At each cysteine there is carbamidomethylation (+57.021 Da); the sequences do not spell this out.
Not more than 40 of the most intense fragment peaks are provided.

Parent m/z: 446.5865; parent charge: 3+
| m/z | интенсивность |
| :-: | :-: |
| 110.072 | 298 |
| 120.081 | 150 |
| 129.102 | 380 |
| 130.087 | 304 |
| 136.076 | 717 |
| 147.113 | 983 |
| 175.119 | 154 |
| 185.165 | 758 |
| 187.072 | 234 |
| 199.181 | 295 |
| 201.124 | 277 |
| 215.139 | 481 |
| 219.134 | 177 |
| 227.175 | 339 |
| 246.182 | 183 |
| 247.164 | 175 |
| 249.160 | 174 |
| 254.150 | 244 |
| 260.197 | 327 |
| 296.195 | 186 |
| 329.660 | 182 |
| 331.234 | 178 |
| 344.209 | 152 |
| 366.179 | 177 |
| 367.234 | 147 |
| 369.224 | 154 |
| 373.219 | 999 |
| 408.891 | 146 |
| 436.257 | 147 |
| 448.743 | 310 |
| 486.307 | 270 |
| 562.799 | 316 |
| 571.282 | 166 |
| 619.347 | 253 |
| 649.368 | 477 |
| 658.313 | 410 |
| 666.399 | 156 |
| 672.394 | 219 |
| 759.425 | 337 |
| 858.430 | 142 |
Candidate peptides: {"LPGVISISADTHK": 0.90}
Molecular formula: C59H100N16O19
Monoisotopic mass: 1336.7351 Da
Mass error: +1.9 ppm
Explained intensity: 28%
From protein: sphinganine-1-phosphate aldolase (PSYICH_LOCUS7187, A0A9P0CQL3)
Location: 331-343
Taxon: Psylliodes chrysocephalus
Fragment ions:
* 110.072 = Imm-H
* 129.102 = y1-H2O
* 130.087 = y1-NH3
* 147.113 = y1
* 254.150 = internal-PGV
* 329.660 = y6++
* 367.234 = b4
* 408.891 = y12+++
* 571.282 = y5
* 658.313 = y6
* 858.430 = y8

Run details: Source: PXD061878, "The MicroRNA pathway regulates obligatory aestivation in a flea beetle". Species of origin: Psylliodes chrysocephalus. The sample: material: whole body, adult females (pool of 4). The digesting enzyme was trypsin. Acquisition: HCD on Q Exactive.